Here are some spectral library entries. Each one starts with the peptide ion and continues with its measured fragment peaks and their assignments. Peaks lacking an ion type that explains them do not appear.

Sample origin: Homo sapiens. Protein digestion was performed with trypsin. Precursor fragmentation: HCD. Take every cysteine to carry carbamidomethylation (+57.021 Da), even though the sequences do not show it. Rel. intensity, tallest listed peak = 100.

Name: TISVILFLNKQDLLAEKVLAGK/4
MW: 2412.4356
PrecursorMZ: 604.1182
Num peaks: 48
120.082 6 Imm-F
129.103 9 y_1-H2O
130.088 1 y_1-NH3
147.114 4 y_1
185.165 1 int(VI-CO)
187.109 18 y_2-NH3
187.145 100 a_2
199.182 5 int(IL-CO)
204.134 4 y_2
213.162 1 int(VI)
215.140 18 b_2
227.176 5 int(IL)
261.161 2 int(LF)
275.172 6 y_3
284.160 1 b_3-H2O
300.193 15 int(ISV)
374.247 1 int(ILF)
375.203 2 int(FLN)
383.231 1 b_4-H2O
388.258 5 y_4
408.256 5 y_8^2
413.277 4 int(ISVI)
464.799 2 y_9^2
487.332 2 y_5
521.342 1 y_10^2
596.354 4 y_16^3
615.416 2 y_6
634.046 5 y_17^3
671.742 11 y_18^3
704.777 2 y_19^3
706.933 1 y_13^2
707.434 2 y_13^2 13C
733.778 21 y_20^3
744.461 6 y_7
763.951 5 y_14^2
811.979 2 y_15-NH3^2
815.505 14 y_8
820.495 10 y_15^2
885.519 2 y_16-NH3^2
894.030 22 y_16^2
928.585 9 y_9
941.570 2 y_17-H2O^2
950.571 17 y_17^2
1007.113 10 y_18^2
1041.676 2 y_10
1156.684 2 y_11
1284.744 2 y_12
1285.745 2 y_12 13C
Confidence in the match: almost certain, 99%

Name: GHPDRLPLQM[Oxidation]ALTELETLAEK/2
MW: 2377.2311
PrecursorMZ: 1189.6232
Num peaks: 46
110.072 5 Imm-H
129.102 4 y_1-H2O
130.087 3 y_1-NH3
147.113 2 y_1
167.093 5 a_2
195.088 24 b_2
201.086 2 int(AE)
213.087 3 int(PD)
215.139 3 int(LT)
231.098 4 int(TE)
258.145 11 y_2-H2O
286.176 2 int(ALT)
347.193 23 y_3
369.187 3 int(PDR)
407.167 4 b_4
415.221 2 int(ALTE)
460.277 20 y_4
561.322 26 y_5
563.269 14 b_5
648.357 4 a_6
673.351 3 b_12^2
676.352 13 b_6
690.368 10 y_6
779.404 5 b_14-H2O^2
788.403 3 b_14^2
788.903 3 b_14^2 13C
803.445 13 y_7
844.947 10 b_15^2
886.486 5 b_8
909.461 5 b_16^2
950.985 10 b_17-H2O^2
951.481 18 b_17-NH3^2
959.994 5 b_17^2
986.543 9 y_17^2
1007.518 11 b_18-H2O^2
1014.545 13 b_9
1033.540 11 y_9
1052.047 11 b_19^2
1052.556 16 b_19^2 13C
1060.580 19 y_19-CH4SO^2
1092.590 9 y_19^2
1116.588 9 b_20^2
1157.623 100 precursor-CH4SO^2
1181.115 13 precursor-NH3^2
1281.709 4 b_12-CH4SO
1346.709 4 y_12-H2O
Confidence in the match: almost certain, 99%

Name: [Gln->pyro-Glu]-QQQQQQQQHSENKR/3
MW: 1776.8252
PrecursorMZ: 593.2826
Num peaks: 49
175.119 28 y_1
212.103 30 a_2
222.087 8 b_2-H2O
223.072 12 b_2-NH3
229.130 3 int(QQ-CO)
240.098 100 b_2
257.125 40 int(QQ)
303.214 6 y_2
317.170 4 y_5^2
340.162 6 a_3
350.147 6 b_3-H2O
351.130 39 b_3-NH3
368.157 66 b_3
376.695 5 y_6-H2O^2
385.183 25 int(QQQ)
385.699 21 y_6^2
417.257 14 y_3
440.722 15 y_7-H2O^2
441.214 13 y_7-NH3^2
449.730 4 y_7^2
478.205 3 b_4-H2O
479.187 14 b_4-NH3
496.210 11 b_4
504.752 19 y_8-H2O^2
505.245 26 y_8-NH3^2
513.243 4 int(QQQQ)
513.757 12 y_8^2
546.300 12 y_4
568.782 20 y_9-H2O^2
569.275 49 y_9-NH3^2
577.787 16 y_9^2
607.246 5 b_5-NH3
632.811 25 y_10-H2O^2
633.306 41 y_10-NH3^2
633.334 34 y_5
641.816 21 y_10^2
696.841 18 y_11-H2O^2
697.333 56 y_11-NH3^2
705.846 14 y_11^2
760.870 7 y_12-H2O^2
761.363 25 y_12-NH3^2
769.871 5 y_12^2
770.390 47 y_6
881.421 6 y_7-NH3
898.449 23 y_7
1009.481 6 y_8-NH3
1026.508 16 y_8
1137.541 4 y_9-NH3
1154.565 9 y_9
Confidence in the match: almost certain, 99%

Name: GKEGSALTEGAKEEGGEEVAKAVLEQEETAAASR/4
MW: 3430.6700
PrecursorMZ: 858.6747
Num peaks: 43
143.118 9 int(VA-CO)
171.113 19 int(VA)
186.123 100 b_2
200.139 37 int(AK)
262.150 10 y_2
297.156 21 b_3-H2O
315.166 32 b_3
333.188 14 y_3
372.187 11 b_4
404.225 22 y_4
415.185 11 int(GEEV)
458.222 11 int(AKEE)
475.262 14 y_5
530.256 14 b_6
576.308 40 y_6
643.339 25 b_7
705.349 45 y_7
722.845 15 b_15^2
743.374 19 b_23^3
751.891 17 y_14^2
815.878 30 b_17^2
834.393 69 y_8
873.431 12 b_9
880.396 29 b_18^2
929.937 15 b_19^2
930.447 34 b_10
962.451 80 y_9
965.452 22 b_20^2
1001.491 20 b_11
1023.013 22 y_20^2
1039.844 18 y_31^3
1079.021 14 y_21-NH3^2
1087.536 12 y_21^2
1091.493 87 y_10
1152.043 11 y_22^2
1187.552 14 y_11-NH3
1204.577 86 y_11
1216.095 12 y_23^2
1235.623 20 b_25^2
1243.100 10 y_24-NH3^2
1280.126 16 y_25^2
1303.645 51 y_12
1374.683 75 y_13
Confidence in the match: almost certain, 99%